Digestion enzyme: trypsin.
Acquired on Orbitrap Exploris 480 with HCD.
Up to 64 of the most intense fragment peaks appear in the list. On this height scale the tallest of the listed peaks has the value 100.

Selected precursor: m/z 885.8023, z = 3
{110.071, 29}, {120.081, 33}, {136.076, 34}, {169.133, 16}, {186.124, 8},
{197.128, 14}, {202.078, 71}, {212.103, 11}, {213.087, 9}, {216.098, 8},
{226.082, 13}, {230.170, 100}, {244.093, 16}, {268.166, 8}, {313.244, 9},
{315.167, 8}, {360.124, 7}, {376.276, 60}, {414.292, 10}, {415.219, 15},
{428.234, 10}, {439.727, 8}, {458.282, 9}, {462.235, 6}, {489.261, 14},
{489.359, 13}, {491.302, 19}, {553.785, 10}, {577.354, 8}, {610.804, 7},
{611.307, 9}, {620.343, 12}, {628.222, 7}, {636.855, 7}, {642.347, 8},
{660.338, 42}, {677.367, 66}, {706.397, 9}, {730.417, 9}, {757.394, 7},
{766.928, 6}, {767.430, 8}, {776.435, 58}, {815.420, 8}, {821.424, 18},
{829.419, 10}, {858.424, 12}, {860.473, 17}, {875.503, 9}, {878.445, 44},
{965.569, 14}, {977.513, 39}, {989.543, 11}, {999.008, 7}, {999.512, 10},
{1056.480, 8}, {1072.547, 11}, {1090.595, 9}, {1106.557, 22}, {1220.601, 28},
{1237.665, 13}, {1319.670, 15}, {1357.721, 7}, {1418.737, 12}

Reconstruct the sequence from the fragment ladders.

The precursor has m/z 885.8023 and charge 3+, which gives a neutral mass of 2654.385 Da.

y series (read from the C-terminus; start 19.018, water plus a proton):
y1 376.276: +357.258 = K(+229.16)
y2 491.302: +115.026 = D
y3 620.343: +129.041 = E
y4 677.367: +57.024 = G
y5 776.435: +99.068 = V
y6 875.503: +99.068 = V
y7 989.543: +114.040 = N
y8 1090.595: +101.052 = T
y9 1237.665: +147.070 = F
Delta mass, final y ion to intact peptide (MH+): 1417.73 = a gap, not read here

Beginning at a proton (1.007), read the b ions from the N-terminus:
b2 414.292: +413.285 = a gap consistent with A + L/I, after taking off the terminal +229.16
b3 577.354: +163.062 = Y
b4 706.397: +129.043 = E
b5 821.424: +115.027 = D
b6 878.445: +57.021 = G
b7 977.513: +99.068 = V
b8 1106.557: +129.044 = E
b9 1220.601: +114.044 = N
b10 1319.670: +99.069 = V
b11 1418.737: +99.067 = V

What the steps support is [413.285 Da]YEDGVENVVFTNVVGEDK[TMT6plex]; they leave the rest open.

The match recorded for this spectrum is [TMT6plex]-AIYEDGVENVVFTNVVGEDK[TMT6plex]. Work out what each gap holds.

The gap of 413.285 is [TMT6plex]-AI, calculated 413.284.
The whole peptide comes to 2654.385 Da, against 2654.385 measured.

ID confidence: 0.99
Explained peaks: intact tag (230.170); y4 (677.367); y1 (376.276); y5 (776.435); b6 (878.445); y4-NH3 (660.338); b7 (977.513); imm(Y) (136.076); imm(F) (120.081); b9 (1220.601); b8 (1106.557); y2 (491.302); b5 (821.424); internal EN (244.093); b10 (1319.670); internal EN-H2O (226.082); y9 (1237.665); y3 (620.343); b11 (1418.737); y7 (989.543); b2 (414.292); b4 (706.397); y6 (875.503); y8 (1090.595); internal TN (216.098); internal TNV (315.167); b3 (577.354); internal VFTN (462.235)